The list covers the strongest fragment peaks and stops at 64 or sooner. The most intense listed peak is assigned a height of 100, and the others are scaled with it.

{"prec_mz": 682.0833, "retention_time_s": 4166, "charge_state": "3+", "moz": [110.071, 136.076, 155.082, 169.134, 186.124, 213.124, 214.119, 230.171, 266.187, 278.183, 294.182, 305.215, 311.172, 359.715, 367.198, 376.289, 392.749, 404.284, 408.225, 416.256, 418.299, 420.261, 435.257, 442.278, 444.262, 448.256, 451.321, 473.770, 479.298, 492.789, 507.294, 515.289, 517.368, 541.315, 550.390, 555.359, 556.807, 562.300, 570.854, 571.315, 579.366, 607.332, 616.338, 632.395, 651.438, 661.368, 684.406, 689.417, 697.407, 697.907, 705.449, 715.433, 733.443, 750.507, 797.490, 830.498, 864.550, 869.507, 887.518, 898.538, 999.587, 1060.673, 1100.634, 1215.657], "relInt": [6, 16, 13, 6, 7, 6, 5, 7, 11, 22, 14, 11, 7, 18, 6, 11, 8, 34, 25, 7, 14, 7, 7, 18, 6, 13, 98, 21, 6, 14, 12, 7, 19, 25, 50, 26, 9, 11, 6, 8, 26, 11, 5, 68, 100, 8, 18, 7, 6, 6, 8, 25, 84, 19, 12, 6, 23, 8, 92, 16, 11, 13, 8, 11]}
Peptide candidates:
- [TMTpro]-VLDTPGPPVNVTVK[TMTpro]	0.99
Modifications: a TMTpro tag on the N-terminus and a TMTpro tag on K14
Molecular formula: C81[13C]14H160N18[15N]4O26
Calculated mass: 2043.2225 Da
Error: +2.7 ppm
Explained intensity: 67%
Bond coverage: 12 of 13
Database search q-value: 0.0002
Protein match: Titin (Ttn, A2ASS6)
Location: 21572-21585
Taxon: Mus musculus
Measured neutral mass: 2043.228 Da
Order not shown by the fragments: P8-V9
Labelled peaks:
| m/z | ion |
|---|---|
| 451.321 | y1 |
| 550.390 | y2 |
| 651.438 | y3 |
| 750.507 | y4 |
| 864.550 | y5 |
| 1060.673 | y7 |
| 579.366 | y8++ |
| 404.284 | b1 |
| 517.368 | b2 |
| 632.395 | b3 |
| 733.443 | b4 |
| 830.498 | b5 |
| 887.518 | b6 |
| 570.854 | y8-NH3++ |
| 715.433 | b4-H2O |
| 869.507 | b6-H2O |
| 376.289 | a1 |
| 705.449 | a4 |
| 155.082 | internal PG |
| 186.124 | internal VN-CO |
| 214.119 | internal VN |
| 294.182 | internal PPV |
| 311.172 | internal PVN |
| 408.225 | internal PPVN |
| 448.256 | internal PGPPV |
| 507.294 | internal PPVNV |
| 562.300 | internal PGPPVN |
| 305.215 | cleaved tag |
Likely co-fragmented peptide: [TMTpro]-IHYLDTTTLIEPVAR (3+, m/z 682.73): y4 442.278, b2 555.359, y6 684.406, y7 797.490, y8 898.538, y9 999.587, y10 1100.634, y11 1215.657

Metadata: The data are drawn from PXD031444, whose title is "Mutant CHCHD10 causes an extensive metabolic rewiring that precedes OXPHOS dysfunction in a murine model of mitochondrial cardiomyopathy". This sample is of Mus musculus origin. Recorded for this sample: material: heart. The proteins were cleaved with trypsin. Instrument: Orbitrap Fusion Lumos (fragmentation by HCD).